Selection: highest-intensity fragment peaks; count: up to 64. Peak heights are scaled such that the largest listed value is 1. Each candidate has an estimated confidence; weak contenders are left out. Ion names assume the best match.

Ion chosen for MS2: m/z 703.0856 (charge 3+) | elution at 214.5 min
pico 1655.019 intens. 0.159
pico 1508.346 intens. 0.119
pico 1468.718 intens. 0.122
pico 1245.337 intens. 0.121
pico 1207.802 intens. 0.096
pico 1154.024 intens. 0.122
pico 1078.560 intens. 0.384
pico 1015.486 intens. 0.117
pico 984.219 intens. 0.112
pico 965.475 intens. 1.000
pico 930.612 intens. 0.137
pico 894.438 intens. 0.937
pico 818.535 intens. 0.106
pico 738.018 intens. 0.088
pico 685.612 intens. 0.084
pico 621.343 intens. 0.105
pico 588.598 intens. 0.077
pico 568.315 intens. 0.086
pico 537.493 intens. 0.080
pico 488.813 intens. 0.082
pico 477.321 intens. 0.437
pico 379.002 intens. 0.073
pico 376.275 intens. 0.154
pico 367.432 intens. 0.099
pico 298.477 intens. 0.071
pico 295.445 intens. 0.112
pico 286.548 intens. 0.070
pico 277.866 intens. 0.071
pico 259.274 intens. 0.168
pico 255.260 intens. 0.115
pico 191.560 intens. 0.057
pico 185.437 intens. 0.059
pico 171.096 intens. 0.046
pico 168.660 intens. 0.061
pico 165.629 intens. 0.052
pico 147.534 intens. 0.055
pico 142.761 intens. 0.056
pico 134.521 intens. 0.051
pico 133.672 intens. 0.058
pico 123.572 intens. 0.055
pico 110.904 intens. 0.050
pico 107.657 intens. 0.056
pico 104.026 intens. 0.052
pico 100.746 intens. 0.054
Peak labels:
376.275  y(1) +K[TMT6plex]
477.321  y(2) +T
930.612  y(6)
621.343  b(3) +[TMT6plex]-DIY
894.438  b(6) +TGD
965.475  b(7) +A
1078.560  b(8) +I
First choice: [TMT6plex]-DIYTGDAIVLNLITK[TMT6plex], high, 99%
Modified residues: a TMT 6/10/11-plex tag on the N-terminus and a TMT 6/10/11-plex tag on K15
Theoretical neutral mass: 2106.2342 Da
Error: +0.4 ppm
Bonds covered: 7 of 14
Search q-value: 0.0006
Source protein: Proteasome subunit beta (MGAL_10B001090, A0A8B6C1U6)
Taxon: Mytilus galloprovincialis
Residues the ladder does not order: D1-Y3, T4-D6, L10-I13

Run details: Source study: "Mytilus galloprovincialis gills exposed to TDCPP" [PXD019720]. Sample from Mytilus galloprovincialis. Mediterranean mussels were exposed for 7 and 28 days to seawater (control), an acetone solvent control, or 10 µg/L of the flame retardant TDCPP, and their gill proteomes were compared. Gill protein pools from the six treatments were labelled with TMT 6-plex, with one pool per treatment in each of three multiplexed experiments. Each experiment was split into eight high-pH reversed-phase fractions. Recorded for this sample: run type: fraction series; material: gills; mixed conditions: control, solvent control (acetone) and TDCPP 10 µg/L at 7 and 28 days; extract: high pH reversed-phase peptide fraction; fraction: fraction 6. The peptides result from digestion with trypsin. Data acquired on LTQ Orbitrap Elite.